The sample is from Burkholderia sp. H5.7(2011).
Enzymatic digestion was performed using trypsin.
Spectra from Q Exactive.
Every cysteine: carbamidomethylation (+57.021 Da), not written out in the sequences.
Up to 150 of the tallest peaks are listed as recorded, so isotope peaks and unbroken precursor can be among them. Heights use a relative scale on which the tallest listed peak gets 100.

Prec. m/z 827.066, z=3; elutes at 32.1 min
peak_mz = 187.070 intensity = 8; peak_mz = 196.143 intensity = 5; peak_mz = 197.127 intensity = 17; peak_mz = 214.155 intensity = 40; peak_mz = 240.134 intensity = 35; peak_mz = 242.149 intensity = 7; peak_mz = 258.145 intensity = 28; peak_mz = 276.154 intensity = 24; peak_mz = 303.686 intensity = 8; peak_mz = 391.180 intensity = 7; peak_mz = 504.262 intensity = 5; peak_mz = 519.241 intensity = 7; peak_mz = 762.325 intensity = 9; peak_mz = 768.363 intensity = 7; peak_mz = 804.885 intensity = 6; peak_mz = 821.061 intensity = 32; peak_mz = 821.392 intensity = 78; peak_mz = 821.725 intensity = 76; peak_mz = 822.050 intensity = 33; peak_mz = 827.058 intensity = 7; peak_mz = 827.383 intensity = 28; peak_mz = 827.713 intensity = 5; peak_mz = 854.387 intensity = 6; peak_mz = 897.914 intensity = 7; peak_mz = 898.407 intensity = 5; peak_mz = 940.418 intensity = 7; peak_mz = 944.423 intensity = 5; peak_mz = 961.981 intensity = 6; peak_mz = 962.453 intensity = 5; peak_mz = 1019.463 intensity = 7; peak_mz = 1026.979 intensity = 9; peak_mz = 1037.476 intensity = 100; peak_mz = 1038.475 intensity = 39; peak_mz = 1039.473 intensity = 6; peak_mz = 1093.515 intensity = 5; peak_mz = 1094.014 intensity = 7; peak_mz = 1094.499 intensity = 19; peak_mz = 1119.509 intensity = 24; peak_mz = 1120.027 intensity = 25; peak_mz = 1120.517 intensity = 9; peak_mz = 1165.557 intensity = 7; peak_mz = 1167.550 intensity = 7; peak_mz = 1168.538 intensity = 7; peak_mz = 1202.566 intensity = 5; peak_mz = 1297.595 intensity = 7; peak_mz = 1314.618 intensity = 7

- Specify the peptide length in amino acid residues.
  Residue count: 23.

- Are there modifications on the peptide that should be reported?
  No modifications to list.

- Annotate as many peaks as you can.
  y2 = 276.15, y3 = 391.18, y4 = 504.26, y6 = 768.36, y8 = 940.42, y9 = 1037.48, y9++ = 519.24, y10 = 1165.56, y15++ = 804.89, y17++ = 897.91, y18++ = 961.98, y21++ = 1119.51, b2 = 242.15, b13 = 1314.62, y2-H2O = 258.15, y9-H2O = 1019.46, b8-NH3 = 854.39, b12-H2O = 1167.55, b12-NH3 = 1168.54, b13-NH3 = 1297.60, b21-H2O++ = 1093.52, a2 = 214.16, parent-H2O+++ = 821.06, parent-NH3+++ = 821.39, parent+++ = 827.06, internal GE = 187.07, parent-NH3+++ isotope = 821.73, y9 isotope = 1038.48, y9 2nd isotope = 1039.47, b21-H2O++ isotope = 1094.01

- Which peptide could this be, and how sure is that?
  QIGEEKADGTGVEKPGDYTLDEK
Conf.: 99%
Runners-up: none

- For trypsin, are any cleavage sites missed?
  No cut occurred after K6, so the count is 1.

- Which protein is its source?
  Protein translocase subunit SecA (secA, A0A8I1B1M5, Burkholderia cepacia), residues 249 to 271; it is shared, with other genes numbering 1.